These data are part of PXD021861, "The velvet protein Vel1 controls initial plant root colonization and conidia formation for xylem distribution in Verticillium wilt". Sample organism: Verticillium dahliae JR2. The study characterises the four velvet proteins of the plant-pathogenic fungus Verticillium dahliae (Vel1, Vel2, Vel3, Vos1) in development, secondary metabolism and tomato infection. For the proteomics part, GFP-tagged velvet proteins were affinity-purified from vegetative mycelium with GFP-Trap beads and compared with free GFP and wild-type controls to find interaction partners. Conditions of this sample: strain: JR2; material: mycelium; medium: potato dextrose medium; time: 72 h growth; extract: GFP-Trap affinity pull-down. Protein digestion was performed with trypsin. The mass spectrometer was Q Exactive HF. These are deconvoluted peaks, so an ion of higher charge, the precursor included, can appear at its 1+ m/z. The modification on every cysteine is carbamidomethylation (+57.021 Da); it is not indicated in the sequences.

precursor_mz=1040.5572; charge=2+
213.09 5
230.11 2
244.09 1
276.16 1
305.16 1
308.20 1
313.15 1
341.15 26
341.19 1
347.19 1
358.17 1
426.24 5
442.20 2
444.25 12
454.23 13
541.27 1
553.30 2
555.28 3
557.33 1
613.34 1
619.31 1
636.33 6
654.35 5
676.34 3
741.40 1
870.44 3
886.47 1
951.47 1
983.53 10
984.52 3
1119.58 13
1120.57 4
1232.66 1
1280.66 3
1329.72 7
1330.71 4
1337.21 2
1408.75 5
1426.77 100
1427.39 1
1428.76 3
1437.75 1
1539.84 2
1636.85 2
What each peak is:
213.09 int. PD
244.09 int. DQ
276.16 y(2)
308.20 int. LPP
341.15 int. PDQ
347.19 y(3)
426.24 y(4)-H2O
442.20 int. TPDQ
444.25 y(4)
454.23 int. PDQL
541.27 b(5)
557.33 y(5)
613.34 int. PPLPAH
636.33 b(6)-H2O
654.35 b(6)
676.34 int. PAHQEL
1119.58 y(10)
1232.66 y(11)
1329.72 y(12)
1408.75 y(13)-H2O
1426.77 y(13)
1539.84 y(14)
1636.85 b(15)
Peptide call: VTPDQLPPLPAHQELPAEK
Probability correct: 99%
Modifications: none
Chemical formula: C94H150N24O29
Calculated monoisotopic mass: 2079.1001 Da
Precursor mass error: -0.1 ppm
Explained intensity: 81%
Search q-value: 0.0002
Taxon: Verticillium dahliae
Precursor neutral mass: 2079.100 Da
Order not fixed by the main ion series: V1-Q5, P10-E14, E18-K19